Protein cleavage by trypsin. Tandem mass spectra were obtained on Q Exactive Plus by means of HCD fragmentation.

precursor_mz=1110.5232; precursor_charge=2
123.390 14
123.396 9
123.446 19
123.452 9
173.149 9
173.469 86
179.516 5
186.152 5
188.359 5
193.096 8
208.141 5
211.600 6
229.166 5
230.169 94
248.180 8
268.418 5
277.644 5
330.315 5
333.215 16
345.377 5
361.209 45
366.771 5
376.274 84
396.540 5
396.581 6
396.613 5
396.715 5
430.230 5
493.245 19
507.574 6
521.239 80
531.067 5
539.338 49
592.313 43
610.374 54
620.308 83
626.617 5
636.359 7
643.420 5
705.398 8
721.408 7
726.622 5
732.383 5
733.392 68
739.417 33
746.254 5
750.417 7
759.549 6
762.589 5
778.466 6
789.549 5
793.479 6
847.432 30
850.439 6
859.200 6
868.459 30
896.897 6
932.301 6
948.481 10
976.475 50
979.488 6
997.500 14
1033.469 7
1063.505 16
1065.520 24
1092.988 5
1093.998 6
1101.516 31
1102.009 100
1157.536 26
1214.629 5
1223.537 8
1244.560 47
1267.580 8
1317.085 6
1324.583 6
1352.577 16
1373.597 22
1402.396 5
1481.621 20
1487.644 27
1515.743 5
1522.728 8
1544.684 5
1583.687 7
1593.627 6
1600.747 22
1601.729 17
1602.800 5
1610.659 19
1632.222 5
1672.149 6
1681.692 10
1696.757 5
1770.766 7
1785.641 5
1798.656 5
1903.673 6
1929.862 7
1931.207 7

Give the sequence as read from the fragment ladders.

The 2+ precursor ion, m/z 1110.5232, has neutral mass 2219.032 Da.

y series, C-terminal residue first, counted from water plus a proton (19.018):
y1 376.274: +357.256 = K(+229.16)
y2 539.338: +163.064 = Y
y3 610.374: +71.036 = A
y4 739.417: +129.043 = E
y5 868.459: +129.042 = E
y6 997.500: +129.041 = E
y7 1157.536: +160.036 = C(+57.02)
y8 1244.560: +87.024 = S
y9 1373.597: +129.037 = E
y10 1487.644: +114.047 = N
Delta (MH+ - last y): 732.40 = residues left unassigned

b ladder (N-terminus first), start = proton (1.007):
b1 361.209: +360.202 = M with the terminal +229.16
b2 521.239: +160.030 = C(+57.02)
b3 620.308: +99.069 = V
b4 733.392: +113.084 = L/I
b5 847.432: +114.040 = N
b6 976.475: +129.043 = E
b7 1063.505: +87.030 = S
b8 1223.537: +160.032 = C(+57.02)
b9 1352.577: +129.040 = E
b10 1481.621: +129.044 = E
b11 1610.659: +129.038 = E
b12 1681.692: +71.033 = A
Last b ion to MH+ minus water: 520.34 = maybe K(+229.16) + Y; order not shown

Spectrum assigned to [+229.1629]-MC[+57.0215]VLNESC[+57.0215]EEEAYK[+229.1629] (calc. 2219.031 Da). The steps do not tell L from I, so the letters chosen there are not shown by the ladders.

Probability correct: 0.99
Fragment assignments:
230.17 whole tag
333.22 a1
361.21 b1
376.27 y1
493.25 a2
521.24 b2
539.34 y2
592.31 a3
610.37 y3
620.31 b3
705.40 a4
721.41 y4-18
733.39 b4
739.42 y4
847.43 b5
868.46 y5
948.48 a6
976.48 b6
979.49 y6-18
997.50 y6
1063.51 b7
1101.52 p-18^2
1102.01 p-17^2
1157.54 y7
1223.54 b8
1244.56 y8
1324.58 a9
1352.58 b9
1373.60 y9
1481.62 b10
1487.64 y10
1593.63 b11-17
1610.66 b11
1681.69 b12